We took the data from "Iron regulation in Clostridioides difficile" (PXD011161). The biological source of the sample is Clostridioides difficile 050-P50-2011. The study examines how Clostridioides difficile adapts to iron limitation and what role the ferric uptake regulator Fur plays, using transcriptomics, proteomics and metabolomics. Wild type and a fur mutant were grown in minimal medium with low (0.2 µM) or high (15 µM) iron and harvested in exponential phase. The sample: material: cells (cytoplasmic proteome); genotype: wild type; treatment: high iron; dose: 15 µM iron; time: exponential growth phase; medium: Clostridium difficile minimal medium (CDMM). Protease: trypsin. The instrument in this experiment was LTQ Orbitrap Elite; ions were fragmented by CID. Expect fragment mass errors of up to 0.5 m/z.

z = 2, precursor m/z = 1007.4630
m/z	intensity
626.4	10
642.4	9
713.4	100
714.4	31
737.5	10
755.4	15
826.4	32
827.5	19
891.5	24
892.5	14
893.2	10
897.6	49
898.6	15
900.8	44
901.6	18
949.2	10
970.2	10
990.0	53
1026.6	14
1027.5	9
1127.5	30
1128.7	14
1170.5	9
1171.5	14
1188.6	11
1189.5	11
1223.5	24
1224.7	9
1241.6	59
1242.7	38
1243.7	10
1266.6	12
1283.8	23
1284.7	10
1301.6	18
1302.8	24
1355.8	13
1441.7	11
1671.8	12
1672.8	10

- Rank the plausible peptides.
  TIQDDSINTEALSSNDYK - 99%

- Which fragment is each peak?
  626.4: y5; 713.4: y6; 826.4: y7; 897.6: y8; 1026.6: y9; 1127.5: y10; 1241.6: y11; 1441.7: y13; 1671.8: y15; 900.8: y16++; 1188.6: b11; 1301.6: b12; 1223.5: y11-H2O; 891.5: y16-H2O++; 642.4: b6-H2O; 755.4: b7-H2O; 1170.5: b11-H2O; 1171.5: b11-NH3; 714.4: y6 isotope; 827.5: y7 isotope; 898.6: y8 isotope; 1027.5: y9 isotope; 1128.7: y10 isotope; 1224.7: y11-H2O isotope; 1242.7: y11 isotope; 1672.8: y15 isotope

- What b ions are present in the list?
  b11 and b12.